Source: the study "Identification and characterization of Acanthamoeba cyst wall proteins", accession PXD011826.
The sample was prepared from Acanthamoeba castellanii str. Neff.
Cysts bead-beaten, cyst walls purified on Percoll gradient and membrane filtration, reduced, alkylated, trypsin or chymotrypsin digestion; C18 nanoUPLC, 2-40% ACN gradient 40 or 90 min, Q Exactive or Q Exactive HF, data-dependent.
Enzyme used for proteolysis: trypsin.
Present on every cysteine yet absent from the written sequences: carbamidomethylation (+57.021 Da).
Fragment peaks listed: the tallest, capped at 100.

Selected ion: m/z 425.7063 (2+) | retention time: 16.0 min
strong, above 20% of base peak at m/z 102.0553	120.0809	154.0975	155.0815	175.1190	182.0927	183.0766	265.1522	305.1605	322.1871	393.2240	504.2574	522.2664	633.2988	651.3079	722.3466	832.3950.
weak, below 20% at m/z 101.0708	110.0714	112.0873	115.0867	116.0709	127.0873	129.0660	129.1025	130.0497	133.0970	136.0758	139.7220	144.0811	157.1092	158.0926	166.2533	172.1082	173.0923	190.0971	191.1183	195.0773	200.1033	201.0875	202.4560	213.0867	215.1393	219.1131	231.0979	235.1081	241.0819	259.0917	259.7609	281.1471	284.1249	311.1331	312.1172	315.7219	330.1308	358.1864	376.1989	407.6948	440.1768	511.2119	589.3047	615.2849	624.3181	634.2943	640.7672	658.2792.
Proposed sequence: QAEEAFR
Probability correct: 0.75
Lower-ranked matches: other, 0.25
Measured neutral mass: 849.398 Da
Matched peaks: a1 101.0708 | imm(E) 102.0553 | imm(R-NH3) 112.0873 | imm(F) 120.0809 | y1-H2O 157.1092 | y1-NH3 158.0926 | a2 172.1082 | internal AE-CO 173.0923 | y1 175.1190 | b2-H2O 182.0927 | b2-NH3 183.0766 | internal AF-CO 191.1183 | b2 200.1033 | internal AE 201.0875 | internal AF 219.1131 | internal EE-CO 231.0979 | internal EE-H2O 241.0819 | internal EE 259.0917 | y2-NH3 305.1605 | b3-H2O 311.1331 | b3-NH3 312.1172 | y2 322.1871 | internal AEE 330.1308 | y3-NH3 376.1989 | y3 393.2240 | b4-H2O 440.1768 | y4-H2O 504.2574 | b5-H2O 511.2119 | y4 522.2664 | y5-H2O 633.2988 | y5 651.3079 | b6-H2O 658.2792 | y6 722.3466